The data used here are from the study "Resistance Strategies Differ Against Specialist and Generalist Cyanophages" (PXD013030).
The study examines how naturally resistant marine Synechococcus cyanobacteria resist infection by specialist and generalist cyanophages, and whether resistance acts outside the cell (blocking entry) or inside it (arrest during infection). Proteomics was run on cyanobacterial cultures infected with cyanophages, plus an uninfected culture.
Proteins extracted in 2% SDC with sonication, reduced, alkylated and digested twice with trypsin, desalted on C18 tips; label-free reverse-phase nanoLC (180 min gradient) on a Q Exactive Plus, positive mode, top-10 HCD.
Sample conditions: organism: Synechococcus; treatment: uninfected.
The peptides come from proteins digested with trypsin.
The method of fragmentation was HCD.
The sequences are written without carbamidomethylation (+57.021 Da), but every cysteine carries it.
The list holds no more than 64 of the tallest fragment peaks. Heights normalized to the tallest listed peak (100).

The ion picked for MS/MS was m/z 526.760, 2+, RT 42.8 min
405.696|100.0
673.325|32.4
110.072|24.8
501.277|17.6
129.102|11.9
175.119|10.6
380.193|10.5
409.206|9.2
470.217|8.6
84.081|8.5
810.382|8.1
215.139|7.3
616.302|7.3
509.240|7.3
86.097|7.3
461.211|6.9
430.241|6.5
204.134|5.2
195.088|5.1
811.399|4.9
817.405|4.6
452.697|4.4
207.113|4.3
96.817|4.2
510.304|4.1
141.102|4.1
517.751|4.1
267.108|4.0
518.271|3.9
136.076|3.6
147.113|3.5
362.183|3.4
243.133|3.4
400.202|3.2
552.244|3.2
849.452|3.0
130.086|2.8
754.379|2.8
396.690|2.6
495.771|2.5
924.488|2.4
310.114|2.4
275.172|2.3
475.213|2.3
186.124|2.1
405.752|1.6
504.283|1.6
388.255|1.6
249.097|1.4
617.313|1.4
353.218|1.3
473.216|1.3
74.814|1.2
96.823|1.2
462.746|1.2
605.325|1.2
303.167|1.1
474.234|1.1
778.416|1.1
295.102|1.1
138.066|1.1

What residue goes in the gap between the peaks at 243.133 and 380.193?
Delta = 137.060; match: histidine (H) (residue mass 137.059).

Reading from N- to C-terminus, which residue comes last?
Arginine, symbol R.

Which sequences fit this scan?
LEHGDAPASR (confident, 99%)

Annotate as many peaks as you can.
86.097,immonium L/I
110.072,immonium H
175.119,y1
195.088,int HG
215.139,a2
243.133,b2
249.097,int EH-H2O
267.108,int EH
310.114,int HGD
362.183,b3-H2O
380.193,b3
396.690,y8-H2O²⁺
405.696,y8²⁺
430.241,y4
461.211,y9-H2O²⁺
470.217,y9²⁺
501.277,y5
517.751,parent-H2O²⁺
552.244,b5
616.302,y6
673.325,y7
810.382,y8

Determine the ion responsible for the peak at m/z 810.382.
The signal at m/z 810.382 is annotated y8: the last 8 residues (HGDAPASR), charge 1+.

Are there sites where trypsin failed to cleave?
Zero missed sites.